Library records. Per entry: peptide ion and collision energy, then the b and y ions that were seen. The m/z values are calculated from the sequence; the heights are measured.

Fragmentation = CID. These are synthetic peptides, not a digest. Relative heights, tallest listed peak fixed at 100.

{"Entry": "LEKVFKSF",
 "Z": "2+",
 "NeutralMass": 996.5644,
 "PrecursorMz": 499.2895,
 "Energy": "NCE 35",
 "data": [[166.086,30,"y1"],[235.652,32,"b4²⁺"],[243.134,30,"b2"],[253.118,34,"y2"],[371.229,16,"b3"],[373.234,10,"b6²⁺"],[378.226,100,"y6²⁺"],[381.213,20,"y3"],[416.750,46,"b7²⁺"],[442.747,17,"y7²⁺"],[470.297,60,"b4"],[528.282,53,"y4"],[617.366,24,"b5"],[627.350,62,"y5"],[745.461,42,"b6"],[755.445,84,"y6"],[832.493,30,"b7"],[884.488,8,"y7"]]}

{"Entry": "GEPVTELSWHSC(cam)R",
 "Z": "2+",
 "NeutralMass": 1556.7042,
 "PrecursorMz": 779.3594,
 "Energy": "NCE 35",
 "data": [[335.150,2,"y2"],[422.182,9,"y3"],[484.240,2,"b5"],[559.241,15,"y4"],[588.267,10,"y9²⁺"],[613.283,3,"b6"],[686.327,100,"y11²⁺"],[726.367,5,"b7"],[745.320,15,"y5"],[813.399,4,"b8"],[832.352,26,"y6"],[945.436,17,"y7"],[999.478,3,"b9"],[1074.479,10,"y8"],[1136.537,7,"b10"],[1175.526,15,"y9"],[1223.569,2,"b11"],[1274.595,2,"y10"],[1371.647,2,"y11"],[1383.600,1,"b12"]]}

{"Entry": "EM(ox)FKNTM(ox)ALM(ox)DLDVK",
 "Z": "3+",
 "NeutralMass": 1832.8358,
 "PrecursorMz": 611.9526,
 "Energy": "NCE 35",
 "data": [[246.181,14,"y2"],[276.628,2,"b4²⁺"],[277.085,1,"b2"],[361.208,10,"y3"],[368.681,6,"y6²⁺"],[424.154,1,"b3"],[425.223,15,"y7²⁺"],[457.691,2,"b7²⁺"],[460.742,8,"y8²⁺"],[474.292,8,"y4"],[493.210,7,"b8²⁺"],[534.259,15,"y9²⁺"],[549.752,7,"b9²⁺"],[584.783,65,"y10²⁺"],[589.319,26,"y5"],[623.269,2,"b10²⁺"],[641.805,4,"y11²⁺"],[680.783,4,"b11²⁺"],[705.852,22,"y12²⁺"],[736.355,100,"y6"],[737.325,39,"b12²⁺"],[767.339,1,"b6"],[779.386,43,"y13²⁺"],[794.838,20,"b13²⁺"],[844.372,5,"b14²⁺"],[849.439,24,"y7"],[852.904,1,"y14²⁺"],[914.375,2,"b7"],[920.476,28,"y8"],[985.412,2,"b8"],[1067.511,1,"y9"]]}

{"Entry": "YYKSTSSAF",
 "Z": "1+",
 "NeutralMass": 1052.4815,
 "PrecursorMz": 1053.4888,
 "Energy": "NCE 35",
 "data": [[327.134,3,"b2"],[455.229,5,"b3"],[542.261,9,"b4"],[599.267,2,"y6"],[643.309,12,"b5"],[727.362,36,"y7"],[730.341,24,"b6"],[817.373,30,"b7"],[888.410,100,"b8"],[890.425,4,"y8"]]}

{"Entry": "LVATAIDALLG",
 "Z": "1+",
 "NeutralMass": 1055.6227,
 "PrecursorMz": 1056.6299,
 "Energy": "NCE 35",
 "data": [[456.282,1,"b5"],[569.366,2,"b6"],[684.393,6,"b7"],[755.430,16,"b8"],[773.440,1,"y8"],[844.477,1,"y9"],[868.514,68,"b9"],[981.598,100,"b10"]]}

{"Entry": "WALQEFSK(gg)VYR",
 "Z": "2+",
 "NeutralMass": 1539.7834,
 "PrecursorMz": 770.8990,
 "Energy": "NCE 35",
 "data": [[258.124,22,"b2"],[338.182,38,"y2"],[371.208,23,"b3"],[437.251,39,"y3"],[499.266,10,"b4"],[521.769,2,"y7²⁺"],[552.777,1,"b8²⁺"],[585.799,8,"y8²⁺"],[628.309,16,"b5"],[642.341,83,"y9²⁺"],[677.859,20,"y10²⁺"],[679.389,31,"y4"],[683.843,3,"b10²⁺"],[766.421,10,"y5"],[775.377,2,"b6"],[862.409,4,"b7"],[913.489,95,"y6"],[1042.532,100,"y7"],[1104.547,17,"b8"],[1170.590,58,"y8"],[1203.616,25,"b9"],[1283.674,22,"y9"],[1354.711,4,"y10"],[1366.679,18,"b10"]]}

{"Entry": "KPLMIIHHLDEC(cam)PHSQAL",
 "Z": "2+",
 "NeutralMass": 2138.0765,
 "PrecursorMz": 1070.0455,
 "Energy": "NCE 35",
 "data": [[331.198,1,"y3"],[339.239,3,"b3"],[418.230,1,"y4"],[470.280,5,"b4"],[555.289,9,"y5"],[583.364,7,"b5"],[585.266,2,"y10²⁺"],[599.842,2,"b10²⁺"],[652.341,23,"y6"],[653.796,5,"y11²⁺"],[664.363,2,"b11²⁺"],[696.448,15,"b6"],[722.325,5,"y12²⁺"],[744.379,2,"b12²⁺"],[778.867,3,"y13²⁺"],[792.905,6,"b13²⁺"],[812.372,14,"y7"],[833.507,23,"b7"],[835.409,6,"y14²⁺"],[861.434,34,"b14²⁺"],[900.930,13,"y15²⁺"],[904.950,26,"b15²⁺"],[941.415,40,"y8"],[957.472,18,"y16²⁺"],[968.980,41,"b16²⁺"],[970.565,16,"b8"],[1004.498,100,"b17²⁺"],[1005.998,40,"y17²⁺"],[1056.442,12,"y9"],[1083.650,13,"b9"],[1169.526,11,"y10"],[1198.677,38,"b10"],[1306.584,29,"y11"],[1327.719,26,"b11"],[1443.643,26,"y12"],[1487.750,26,"b12"],[1556.727,14,"y13"],[1584.802,2,"b13"],[1669.812,5,"y14"],[1721.861,2,"b14"],[1800.852,5,"y15"],[1913.936,1,"y16"]]}

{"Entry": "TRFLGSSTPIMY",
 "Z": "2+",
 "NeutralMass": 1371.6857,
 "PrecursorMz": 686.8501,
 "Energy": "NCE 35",
 "data": [[258.156,4,"b2"],[313.122,35,"y2"],[375.201,2,"b7²⁺"],[405.224,3,"b3"],[426.206,13,"y3"],[474.251,9,"b9²⁺"],[518.309,15,"b4"],[523.258,82,"y4"],[530.793,31,"b10²⁺"],[575.330,6,"b5"],[596.313,100,"b11²⁺"],[624.306,10,"y5"],[636.326,4,"y11²⁺"],[662.362,11,"b6"],[711.338,5,"y6"],[749.394,9,"b7"],[798.370,5,"y7"],[850.442,86,"b8"],[855.392,13,"y8"],[947.495,3,"b9"],[968.476,1,"y9"],[1060.579,75,"b10"],[1115.544,4,"y10"],[1191.619,11,"b11"]]}

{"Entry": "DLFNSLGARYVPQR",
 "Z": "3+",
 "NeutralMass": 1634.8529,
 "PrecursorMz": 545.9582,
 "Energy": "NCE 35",
 "data": [[200.619,11,"y3²⁺"],[229.118,8,"b2"],[331.685,2,"y5²⁺"],[376.187,3,"b3"],[400.230,11,"y3"],[409.735,2,"y6²⁺"],[445.254,3,"y7²⁺"],[473.764,14,"y8²⁺"],[487.756,16,"b9²⁺"],[490.230,7,"b4"],[499.299,2,"y4"],[530.307,6,"y9²⁺"],[569.288,4,"b10²⁺"],[573.823,4,"y10²⁺"],[577.262,1,"b5"],[618.822,10,"b11²⁺"],[630.844,16,"y11²⁺"],[662.362,3,"y5"],[690.346,3,"b6"],[704.378,100,"y12²⁺"],[731.378,3,"b13²⁺"],[760.920,9,"y13²⁺"],[974.505,3,"b9"]]}

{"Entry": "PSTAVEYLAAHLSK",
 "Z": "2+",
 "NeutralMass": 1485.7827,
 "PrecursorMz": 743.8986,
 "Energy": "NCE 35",
 "data": [[234.145,5,"y2"],[286.140,4,"b3"],[347.229,10,"y3"],[357.177,15,"b4"],[456.245,16,"b5"],[484.288,31,"y4"],[516.280,1,"y9²⁺"],[555.325,35,"y5"],[565.814,3,"y10²⁺"],[570.788,6,"b11²⁺"],[585.288,15,"b6"],[601.332,3,"y11²⁺"],[626.362,51,"y6"],[627.330,11,"b12²⁺"],[651.856,28,"y12²⁺"],[670.846,9,"b13²⁺"],[695.372,17,"y13²⁺"],[748.351,4,"b7"],[861.435,15,"b8"],[902.509,62,"y8"],[932.472,15,"b9"],[1003.509,17,"b10"],[1031.552,100,"y9"],[1130.620,45,"y10"],[1140.568,16,"b11"],[1201.658,13,"y11"],[1253.652,25,"b12"],[1302.705,9,"y12"],[1340.684,10,"b13"],[1389.737,3,"y13"]]}